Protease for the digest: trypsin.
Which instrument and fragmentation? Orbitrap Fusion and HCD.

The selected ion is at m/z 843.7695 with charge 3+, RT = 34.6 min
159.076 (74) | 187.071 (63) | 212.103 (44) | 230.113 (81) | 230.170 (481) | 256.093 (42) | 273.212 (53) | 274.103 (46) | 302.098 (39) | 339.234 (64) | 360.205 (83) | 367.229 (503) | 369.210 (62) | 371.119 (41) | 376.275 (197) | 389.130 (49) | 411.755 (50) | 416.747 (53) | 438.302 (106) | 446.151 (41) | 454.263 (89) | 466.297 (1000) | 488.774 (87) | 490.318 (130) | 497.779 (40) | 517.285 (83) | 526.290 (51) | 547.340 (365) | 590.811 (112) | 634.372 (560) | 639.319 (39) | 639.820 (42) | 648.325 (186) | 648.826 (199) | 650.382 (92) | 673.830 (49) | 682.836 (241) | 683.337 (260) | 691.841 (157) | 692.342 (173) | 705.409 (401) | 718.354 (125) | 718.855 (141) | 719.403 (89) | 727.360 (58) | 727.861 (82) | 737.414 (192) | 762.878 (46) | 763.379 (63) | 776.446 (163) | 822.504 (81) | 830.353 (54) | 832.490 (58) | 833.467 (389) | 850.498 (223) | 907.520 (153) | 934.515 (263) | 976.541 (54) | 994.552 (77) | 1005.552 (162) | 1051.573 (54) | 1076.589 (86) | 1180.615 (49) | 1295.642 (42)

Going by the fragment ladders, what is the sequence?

The uncharged mass of the precursor at m/z 843.7695 (3+) is 2528.287 Da.

y-ion series, C-terminus onward, starting at 19.018 (water plus a proton):
y1 376.275: +357.257 = K(+229.16)
y2 490.318: +114.043 = N
y3 547.340: +57.022 = G
y4 634.372: +87.032 = S
y5 705.409: +71.037 = A
y6 776.446: +71.037 = A
y7 833.467: +57.021 = G
y8 934.515: +101.048 = T
y9 1005.552: +71.037 = A
y10 1076.589: +71.037 = A
From the final y ion to the whole peptide (MH+): 1452.70 = an open gap

b series, read from the N-terminus, beginning at a proton (1.007):
b1 367.229: +366.222 = H with the terminal +229.16
b2 466.297: +99.068 = V
b4 650.382: +184.085 = a gap consistent with P + S
b5 737.414: +87.032 = S
b6 850.498: +113.084 = L/I
b7 907.520: +57.022 = G
b8 994.552: +87.032 = S
b9 1051.573: +57.021 = G
b10 1180.615: +129.042 = E
b11 1295.642: +115.027 = D

Across the two ladders, b 1295.642 to the complement of y 1076.589: 158.07 = a gap consistent with A + S, or G + T

What the steps support is [TMT6plex]-HV[184.085 Da]SLGSGED[158.07 Da]AATGAASGNK[TMT6plex]; they leave the rest open. Any L could be I.

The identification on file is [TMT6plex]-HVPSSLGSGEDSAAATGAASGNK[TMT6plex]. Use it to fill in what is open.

Gap 184.085 -> PS (184.085)
Gap 158.07 -> SA (158.069)
Total: 2528.287 Da calculated, 2528.287 Da from the precursor.

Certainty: near certain, 99%
Assigned peaks:
- 159.076: internal SA
- 187.071: internal GE
- 212.103: internal SAA-H2O
- 230.113: internal SAA
- 230.170: cleaved tag
- 256.093: internal SGE-H2O
- 274.103: internal SGE
- 302.098: internal GED
- 339.234: a1
- 360.205: b5-H2O++
- 367.229: b1
- 369.210: b5++
- 376.275: y1
- 389.130: internal SGED
- 416.747: b6-H2O++
- 438.302: a2
- 454.263: b7++
- 466.297: b2
- 488.774: b8-H2O++
- 490.318: y2
- 497.779: b8++
- 517.285: b9-H2O++
- 526.290: b9++
- 547.340: y3
- 590.811: b10++
- 634.372: y4
- 639.319: b11-H2O++
- 639.820: b11-H2O++ isotope
- 648.325: b11++
- 648.826: b11++ isotope
- 650.382: b4
- 682.836: b12-H2O++
- 683.337: b12-H2O++ isotope
- 691.841: b12++
- 692.342: b12++ isotope
- 705.409: y5
- 718.354: b13-H2O++
- 718.855: b13-H2O++ isotope
- 719.403: b5-H2O
- 727.360: b13++
- 727.861: b13++ isotope
- 737.414: b5
- 762.878: b14++
- 763.379: b14++ isotope
- 776.446: y6
- 822.504: a6
- 832.490: b6-H2O
- 833.467: y7
- 850.498: b6
- 907.520: b7
- 934.515: y8
- 976.541: b8-H2O
- 994.552: b8
- 1005.552: y9
- 1051.573: b9
- 1076.589: y10
- 1180.615: b10
- 1295.642: b11